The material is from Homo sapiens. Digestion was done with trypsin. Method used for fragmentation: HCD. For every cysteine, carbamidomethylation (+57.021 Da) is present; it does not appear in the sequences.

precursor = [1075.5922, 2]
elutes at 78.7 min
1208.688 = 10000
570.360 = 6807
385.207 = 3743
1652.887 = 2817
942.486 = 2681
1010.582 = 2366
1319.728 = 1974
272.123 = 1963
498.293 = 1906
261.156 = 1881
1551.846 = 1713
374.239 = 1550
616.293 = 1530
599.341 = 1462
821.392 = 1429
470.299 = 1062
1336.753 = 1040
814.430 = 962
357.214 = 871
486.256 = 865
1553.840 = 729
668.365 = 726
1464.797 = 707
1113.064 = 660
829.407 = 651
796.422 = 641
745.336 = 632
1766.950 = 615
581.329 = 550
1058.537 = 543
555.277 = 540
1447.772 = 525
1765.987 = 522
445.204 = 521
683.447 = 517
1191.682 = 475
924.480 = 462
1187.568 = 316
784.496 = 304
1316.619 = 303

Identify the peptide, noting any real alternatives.
AEALITSQQPTPETLPVINK
Estimated probability: 0.99

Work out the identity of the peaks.
261.156 y2, 374.239 y3, 570.360 y5, 683.447 y6, 784.496 y7, 1010.582 y9, 1208.688 y11, 1336.753 y12, 1464.797 y13, 1551.846 y14, 1652.887 y15, 1765.987 y16, 272.123 b3, 385.207 b4, 498.293 b5, 599.341 b6, 814.430 b8, 942.486 b9, 357.214 y3-NH3, 1319.728 y12-NH3, 1447.772 y13-NH3, 581.329 b6-H2O, 668.365 b7-H2O, 796.422 b8-H2O, 924.480 b9-H2O, 470.299 a5, 445.204 int. TSQQ

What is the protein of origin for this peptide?
Enhancer of polycomb homolog 2 (EPC2, Q52LR7), residues 343 to 362.

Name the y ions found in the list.
y2, y3, y5, y6, y7, y9, y11, y12, y13, y14, y15 and y16.

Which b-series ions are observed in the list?
b3, b4, b5, b6, b8 and b9.